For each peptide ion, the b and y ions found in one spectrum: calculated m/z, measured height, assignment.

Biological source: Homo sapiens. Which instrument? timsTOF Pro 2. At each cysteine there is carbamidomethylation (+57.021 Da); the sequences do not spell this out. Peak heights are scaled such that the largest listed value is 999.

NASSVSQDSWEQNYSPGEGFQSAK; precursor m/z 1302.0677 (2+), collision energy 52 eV
> 580.309 567 <y5>
> 789.337 999 <b8>
> 920.447 749 <y9>
> 1007.479 643 <y10>
> 1170.543 509 <y11>
> 1541.687 509 <y14>
> 1683.688 557 <b15>

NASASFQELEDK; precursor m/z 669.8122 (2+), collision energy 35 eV
> 504.266 792 <y4>
> 633.309 698 <y5>
> 761.368 560 <y6>
> 908.436 999 <y7>
> 995.468 474 <y8>
> 1066.505 810 <y9>
> 1153.537 990 <y10>

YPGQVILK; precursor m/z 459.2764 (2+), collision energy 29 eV
> 260.197 999 <y2>
> 373.281 913 <y3>
> 446.203 746 <b4>
> 472.349 660 <y4>
> 600.408 197 <y5>
> 657.429 487 <y6>
> 658.356 432 <b6>
> 754.482 950 <y7>

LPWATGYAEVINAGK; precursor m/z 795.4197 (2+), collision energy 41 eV
> 211.144 792 <b2>
> 397.223 155 <b3>
> 468.261 999 <b4>
> 502.298 821 <y5>
> 601.367 396 <y6>
> 730.409 471 <y7>
> 964.510 528 <y9>
> 1021.531 477 <y10>
> 1088.541 362 <b10>
> 1122.579 448 <y11>
> 1193.616 356 <y12>
> 1315.668 52 <b12>

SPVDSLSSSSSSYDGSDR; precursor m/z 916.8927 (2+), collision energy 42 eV
> 399.187 957 <b4>
> 486.219 925 <b5>
> 549.226 999 <y5>
> 599.304 421 <b6>
> 686.336 568 <b7>
> 712.290 631 <y6>
> 1060.418 946 <y10>
> 1147.450 757 <y11>
> 1234.482 736 <y12>

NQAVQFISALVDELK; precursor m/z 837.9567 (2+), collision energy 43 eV
> 243.109 261 <b2>
> 314.146 999 <b3>
> 389.239 452 <y3>
> 413.214 325 <b4>
> 504.266 240 <y4>
> 541.273 301 <b5>
> 603.335 276 <y5>
> 688.341 461 <b6>
> 716.419 158 <y6>
> 787.456 276 <y7>
> 801.425 234 <b7>
> 874.488 340 <y8>
> 959.495 471 <b9>
> 987.572 322 <y9>
> 1134.641 367 <y10>
> 1262.699 252 <y11>
> 1361.767 191 <y12>
> 1432.805 237 <y13>

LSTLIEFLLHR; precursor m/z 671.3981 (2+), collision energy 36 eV
> 312.178 609 <y2>
> 415.255 534 <b4>
> 425.262 787 <y3>
> 538.346 520 <y4>
> 685.414 622 <y5>
> 814.457 540 <y6>
> 927.541 999 <y7>
> 1040.625 807 <y8>
> 1141.673 568 <y9>
> 1228.705 671 <y10>

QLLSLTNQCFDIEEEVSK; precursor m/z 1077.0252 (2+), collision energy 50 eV
> 333.213 633 <y3>
> 442.266 999 <b4>
> 462.256 658 <y4>
> 591.298 887 <y5>
> 656.398 639 <b6>
> 720.341 502 <y6>
> 833.425 875 <y7>
> 898.499 422 <b8>
> 948.452 410 <y8>
> 1058.530 372 <b9>
> 1095.520 484 <y9>
> 1255.551 999 <y10>
> 1320.625 292 <b11>
> 1691.795 329 <b14>

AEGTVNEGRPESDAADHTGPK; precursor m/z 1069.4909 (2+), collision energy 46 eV
> 301.187 999 <y3>
> 402.235 713 <y4>
> 458.225 627 <b5>
> 539.294 527 <y5>
> 914.433 302 <b9>
> 1342.587 356 <b13>

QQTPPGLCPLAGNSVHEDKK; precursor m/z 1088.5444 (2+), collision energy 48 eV
> 358.172 999 <b3>
> 656.336 85 <y5>
> 722.383 886 <b7>
> 755.405 631 <y6>
> 979.467 726 <b9>
> 1013.501 500 <y9>
> 1092.551 594 <b10>
> 1294.675 867 <y12>